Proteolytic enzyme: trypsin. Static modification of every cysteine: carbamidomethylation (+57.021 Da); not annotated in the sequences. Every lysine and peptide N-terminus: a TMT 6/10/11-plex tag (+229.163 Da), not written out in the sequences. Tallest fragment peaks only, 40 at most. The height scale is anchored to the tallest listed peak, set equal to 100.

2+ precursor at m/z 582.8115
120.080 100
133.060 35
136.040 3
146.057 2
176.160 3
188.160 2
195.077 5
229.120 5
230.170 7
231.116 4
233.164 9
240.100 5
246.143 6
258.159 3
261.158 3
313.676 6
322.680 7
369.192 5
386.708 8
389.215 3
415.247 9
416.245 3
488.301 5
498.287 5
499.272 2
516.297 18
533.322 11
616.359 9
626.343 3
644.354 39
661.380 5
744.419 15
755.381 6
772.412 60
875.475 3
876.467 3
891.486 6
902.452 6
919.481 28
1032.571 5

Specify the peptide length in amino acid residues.
Residues: 8.

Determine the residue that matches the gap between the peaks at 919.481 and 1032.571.
A difference of 113.090 is observed; it matches leucine or isoleucine (L/I), residue mass 113.084.

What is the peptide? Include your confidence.
* ANTQQFLN (prob. 99%)

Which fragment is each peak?
Imm-F 120.080 | b5 772.412 | b4 644.354 | y1 133.060 | b6 919.481 | b3 516.297 | a5 744.419 | internal-FL-CO 233.164 | b2 415.247 | a4 616.359 | cleaved tag 230.170 | b6-NH3 902.452 | a6 891.486 | y2 246.143 | b5-NH3 755.381 | b3-H2O 498.287 | y2-NH3 229.120 | a3 488.301 | b7 1032.571 | internal-FL 261.158 | internal-QFL 389.215 | b4-H2O 626.343 | b3-NH3 499.272

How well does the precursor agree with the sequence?
Calc. m/z 582.8142, error -4.6 ppm.